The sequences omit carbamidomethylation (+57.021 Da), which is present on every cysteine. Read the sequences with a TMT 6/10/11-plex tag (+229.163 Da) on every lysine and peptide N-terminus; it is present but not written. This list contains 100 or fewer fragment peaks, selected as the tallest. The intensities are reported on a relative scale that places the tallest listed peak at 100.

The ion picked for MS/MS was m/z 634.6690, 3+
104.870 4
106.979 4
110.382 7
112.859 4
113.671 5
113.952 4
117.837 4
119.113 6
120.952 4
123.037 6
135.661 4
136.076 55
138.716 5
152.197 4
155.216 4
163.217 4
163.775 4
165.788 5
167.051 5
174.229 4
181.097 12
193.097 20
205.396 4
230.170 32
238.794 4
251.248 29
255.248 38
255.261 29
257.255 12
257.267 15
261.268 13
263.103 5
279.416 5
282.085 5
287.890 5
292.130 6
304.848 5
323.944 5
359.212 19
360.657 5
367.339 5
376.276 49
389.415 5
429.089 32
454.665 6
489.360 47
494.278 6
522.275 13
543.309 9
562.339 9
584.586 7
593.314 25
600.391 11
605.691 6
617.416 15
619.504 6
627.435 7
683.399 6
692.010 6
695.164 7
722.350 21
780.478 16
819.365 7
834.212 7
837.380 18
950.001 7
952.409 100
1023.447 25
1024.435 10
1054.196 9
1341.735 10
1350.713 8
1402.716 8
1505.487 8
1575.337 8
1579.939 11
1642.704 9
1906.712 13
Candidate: EYAEDDAVYQLK
How sure: confident
Runners-up: none found
PTMs: only the fixed ones; Precursor mass error: +1.5 ppm; Share of listed intensity explained: 47%; Cleavages seen: 11 of 11; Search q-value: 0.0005; Protein: Ubiquitin thioesterase (A0A3Q2CN41); Location: 55-66; Protein's organism: Cyprinodon variegatus
What each peak is:
mz,ion
952.409,b6
136.076,imm. Y
376.276,y1
489.360,y2
230.170,intact tag
593.314,b3
1023.447,b7
722.350,b4
359.212,b1
837.380,b5
780.478,y4
617.416,y3
522.275,b2
600.391,y3-NH3
819.365,b5-H2O
292.130,internal YQ
494.278,a2

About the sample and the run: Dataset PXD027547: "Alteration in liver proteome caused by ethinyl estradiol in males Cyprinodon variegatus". Sample from Cyprinodon variegatus. Sample details: run type: fraction series; material: liver; sex: male; TMT mix: 5 ethinyl estradiol 100 ng/L pools and 5 solvent control (DMSO) pools; time: 7 days exposure. Cleaved with trypsin. The instrument was LTQ Orbitrap Elite.